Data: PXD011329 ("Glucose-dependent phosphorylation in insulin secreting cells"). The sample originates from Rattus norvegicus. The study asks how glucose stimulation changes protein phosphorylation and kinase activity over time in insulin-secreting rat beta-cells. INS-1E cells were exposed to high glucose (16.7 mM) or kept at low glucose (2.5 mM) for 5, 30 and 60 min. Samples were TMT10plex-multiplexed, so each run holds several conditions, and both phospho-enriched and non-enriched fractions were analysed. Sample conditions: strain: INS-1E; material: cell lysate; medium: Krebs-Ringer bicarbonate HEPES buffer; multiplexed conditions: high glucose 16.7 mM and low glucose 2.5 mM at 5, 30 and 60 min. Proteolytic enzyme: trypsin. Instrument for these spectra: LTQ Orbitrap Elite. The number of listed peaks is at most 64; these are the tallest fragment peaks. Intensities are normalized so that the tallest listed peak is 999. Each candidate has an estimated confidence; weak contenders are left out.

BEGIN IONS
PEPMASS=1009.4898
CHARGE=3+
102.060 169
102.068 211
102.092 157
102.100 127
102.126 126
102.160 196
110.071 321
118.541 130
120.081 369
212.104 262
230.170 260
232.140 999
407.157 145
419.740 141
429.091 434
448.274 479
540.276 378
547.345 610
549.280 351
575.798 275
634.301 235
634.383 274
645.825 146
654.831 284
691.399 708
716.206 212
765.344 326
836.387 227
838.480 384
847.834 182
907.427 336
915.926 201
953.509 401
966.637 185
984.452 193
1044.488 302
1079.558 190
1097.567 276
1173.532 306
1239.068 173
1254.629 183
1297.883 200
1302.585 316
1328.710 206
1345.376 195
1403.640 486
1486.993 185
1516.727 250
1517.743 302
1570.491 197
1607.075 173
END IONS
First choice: (tmt)-AFVSGFDGSAGTAIITEEHAAMWTDGR [almost certain]
Elemental formula: C130[13C]4H201N34[15N]O43S
Monoisotopic mass: 3025.4443 Da
Explained intensity: 56%
Observed mass: 3025.448 Da
Residues the ladder does not order: A1-F2, G8-S9, A10-I14, W23-D25, G26-R27
Identified fragments: 232.14 = y2; 634.30 = y5; 765.34 = y6; 836.39 = y7; 907.43 = y8; 1044.49 = y9; 1173.53 = y10; 1302.59 = y11; 1403.64 = y12; 1516.73 = y13; 448.27 = b2; 547.35 = b3; 634.38 = b4; 691.40 = b5; 838.48 = b6; 953.51 = b7; 1097.57 = b9; 1079.56 = b9-H2O; 110.07 = immonium H; 120.08 = immonium F; 1517.74 = y13 iso1